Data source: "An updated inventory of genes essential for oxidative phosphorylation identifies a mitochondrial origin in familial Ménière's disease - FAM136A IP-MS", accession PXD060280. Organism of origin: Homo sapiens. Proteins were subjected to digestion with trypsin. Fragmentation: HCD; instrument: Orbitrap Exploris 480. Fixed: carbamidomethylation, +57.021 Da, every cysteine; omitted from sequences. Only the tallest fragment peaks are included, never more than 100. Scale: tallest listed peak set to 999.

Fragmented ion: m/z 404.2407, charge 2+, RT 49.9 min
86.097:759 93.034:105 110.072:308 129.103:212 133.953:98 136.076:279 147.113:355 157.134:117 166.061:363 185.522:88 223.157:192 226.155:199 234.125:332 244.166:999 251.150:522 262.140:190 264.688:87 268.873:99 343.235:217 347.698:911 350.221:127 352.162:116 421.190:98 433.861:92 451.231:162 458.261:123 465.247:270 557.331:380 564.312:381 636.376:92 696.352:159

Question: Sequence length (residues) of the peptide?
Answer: 7 residues in total.

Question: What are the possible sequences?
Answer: HIVVDPK
Confidence: 85%
Could also be: IHVVDPK [5%]
The order of two neighbouring residues is in doubt.

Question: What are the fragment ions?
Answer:
86.097 L/I immonium
110.072 H immonium
129.103 y1-H2O
147.113 y1
223.157 a2
226.155 y2-H2O
244.166 y2
251.150 b2
350.221 b3
458.261 y4
557.331 y5
564.312 b5

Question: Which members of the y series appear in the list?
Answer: y1, y2, y4 and y5.

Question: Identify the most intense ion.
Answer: The peak at m/z 244.166 is the ion y2, which here means the last 2 residues (PK), charge 1+.

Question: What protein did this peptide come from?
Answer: Low-density lipoprotein receptor-related protein 2 (LRP2, P98164), residues 2194 to 2200.